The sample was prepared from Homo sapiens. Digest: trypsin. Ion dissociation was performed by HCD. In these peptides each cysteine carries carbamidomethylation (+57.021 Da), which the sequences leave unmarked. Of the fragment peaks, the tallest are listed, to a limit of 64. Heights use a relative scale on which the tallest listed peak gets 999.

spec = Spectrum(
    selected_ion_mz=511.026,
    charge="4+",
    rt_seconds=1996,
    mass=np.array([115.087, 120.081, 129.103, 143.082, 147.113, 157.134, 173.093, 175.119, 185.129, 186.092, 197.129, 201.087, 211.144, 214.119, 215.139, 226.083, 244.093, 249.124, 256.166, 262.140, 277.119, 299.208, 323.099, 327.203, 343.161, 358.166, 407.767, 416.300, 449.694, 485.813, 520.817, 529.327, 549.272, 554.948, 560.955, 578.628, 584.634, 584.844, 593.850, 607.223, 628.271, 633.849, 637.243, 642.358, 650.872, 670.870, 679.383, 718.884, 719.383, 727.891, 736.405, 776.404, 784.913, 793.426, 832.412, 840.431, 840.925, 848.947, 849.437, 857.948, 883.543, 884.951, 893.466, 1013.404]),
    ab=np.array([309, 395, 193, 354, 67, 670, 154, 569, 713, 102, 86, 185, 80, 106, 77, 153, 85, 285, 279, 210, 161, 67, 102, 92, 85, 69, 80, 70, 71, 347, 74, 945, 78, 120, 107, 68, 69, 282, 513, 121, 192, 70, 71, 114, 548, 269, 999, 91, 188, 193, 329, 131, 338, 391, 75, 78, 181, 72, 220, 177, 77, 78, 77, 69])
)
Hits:
- IAAAENNGNESGVRELLKR (99%)
Elemental formula: C84H145N29O30
Calculated mass: 2040.0712 Da
Explained intensity: 73%
Bonds covered: 13 of 18
Observed mass: 2040.075 Da
Interpreted peaks:
  679.383 y(12)^2
  529.327 y(9)^2
  185.129 b(2)
  157.134 a(2)
  175.119 y(1)
  650.872 y(11)^2
  593.850 y(10)^2
  793.426 y(14)^2
  143.082 internal AA
  485.813 y(8)^2
  784.913 y(14)-NH3^2
  736.405 y(13)^2
  115.087 internal AA-CO
  584.844 y(10)-H2O^2
  256.166 b(3)
  670.870 y(12)-NH3^2
  849.437 y(15)-NH3^2
  727.891 y(13)-NH3^2
  201.087 internal AE
  857.948 y(15)^2
  173.093 internal AE-CO
  226.083 internal EN-H2O
  642.358 y(11)-NH3^2
  214.119 internal AAA
  327.203 b(4)
  244.093 internal EN
  343.161 internal AAAE
  407.767 y(6)^2
  884.951 y(16)-NH3^2
  893.466 y(16)^2
  520.817 y(9)-NH3^2
  848.947 y(15)-H2O^2
  416.300 y(3)
  299.208 a(4)